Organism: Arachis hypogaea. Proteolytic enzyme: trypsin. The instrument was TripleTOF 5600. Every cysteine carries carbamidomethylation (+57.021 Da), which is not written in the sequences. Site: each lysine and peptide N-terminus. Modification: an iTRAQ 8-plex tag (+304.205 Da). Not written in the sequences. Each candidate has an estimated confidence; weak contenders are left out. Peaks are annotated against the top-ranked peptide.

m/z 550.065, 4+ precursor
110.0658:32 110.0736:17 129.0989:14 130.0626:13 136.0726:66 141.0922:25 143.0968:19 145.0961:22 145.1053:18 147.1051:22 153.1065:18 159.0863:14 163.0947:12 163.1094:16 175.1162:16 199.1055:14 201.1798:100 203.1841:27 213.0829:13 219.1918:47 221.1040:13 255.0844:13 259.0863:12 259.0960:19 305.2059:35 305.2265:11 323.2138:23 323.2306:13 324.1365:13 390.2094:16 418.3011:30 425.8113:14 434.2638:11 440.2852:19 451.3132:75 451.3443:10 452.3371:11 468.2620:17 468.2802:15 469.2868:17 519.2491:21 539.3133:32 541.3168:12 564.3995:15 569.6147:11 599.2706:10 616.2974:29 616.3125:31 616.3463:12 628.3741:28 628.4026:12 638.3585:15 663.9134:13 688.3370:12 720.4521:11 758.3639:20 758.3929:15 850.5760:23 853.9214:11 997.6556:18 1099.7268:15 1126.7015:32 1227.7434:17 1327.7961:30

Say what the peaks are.
175.1162 y1 +R
390.2094 y3 +SQ
519.2491 y4 +E
616.2974 y5 +P
758.3929 y7 +AA
418.3011 b1 +L
850.5760 b2 +K
997.6556 b3 +F
1126.7015 b4 +E
628.3741 b5²⁺ +E
720.4521 b7²⁺ +AI
599.2706 y5-NH3

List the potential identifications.
LKFEEAIAAPESQR (confidence 99%)

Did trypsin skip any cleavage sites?
1; cleavage was missed after K2.

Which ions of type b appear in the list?
b1, b2, b3, b4, b5 and b7.

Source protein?
Serine/threonine-protein phosphatase 5 (Ahy_B01g051504, A0A445AM10), residues 129 to 142 (shared; other genes: 1).